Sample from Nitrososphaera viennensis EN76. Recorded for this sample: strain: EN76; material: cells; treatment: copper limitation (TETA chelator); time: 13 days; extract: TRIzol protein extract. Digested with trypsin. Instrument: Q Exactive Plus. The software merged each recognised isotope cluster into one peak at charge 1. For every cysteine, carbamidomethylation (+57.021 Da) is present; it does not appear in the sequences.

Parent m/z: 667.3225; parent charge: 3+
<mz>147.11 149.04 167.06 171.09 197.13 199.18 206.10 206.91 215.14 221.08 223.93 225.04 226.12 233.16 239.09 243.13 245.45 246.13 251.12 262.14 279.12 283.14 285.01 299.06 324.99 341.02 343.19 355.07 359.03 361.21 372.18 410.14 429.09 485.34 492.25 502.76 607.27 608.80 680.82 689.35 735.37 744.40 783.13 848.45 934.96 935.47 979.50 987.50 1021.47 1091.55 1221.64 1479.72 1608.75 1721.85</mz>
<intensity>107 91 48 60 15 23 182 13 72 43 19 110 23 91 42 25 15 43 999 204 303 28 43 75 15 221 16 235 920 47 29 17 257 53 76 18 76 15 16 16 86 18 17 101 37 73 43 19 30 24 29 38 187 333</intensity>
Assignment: MFLEEENKMLKDMVDK (confident)
PTMs: none
Error: -0.4 ppm
Bond coverage: 13 of 15
Source protein: Archaeal thermosome (thsA, A0A060HVX6)
Species: Nitrososphaera viennensis
Measured neutral mass: 1998.946 Da
Ions assigned: y1 +K = 147.11; y2 +D = 262.14; y3 +V = 361.21; y4 +M = 492.25; y5 +D = 607.27; y6 +K = 735.37; y7 +L = 848.45; y8 +M = 979.50; y10 +NK = 1221.64; y12 +EE = 1479.72; y13 +E = 1608.75; y14 +L = 1721.85; y15^2+ +F = 934.96; b2 +MF = 279.12; b8 = 1021.47; y3-18 = 343.19; a2 = 251.12; int. LE-28 = 215.14; int. LE = 243.13; int. LEE = 372.18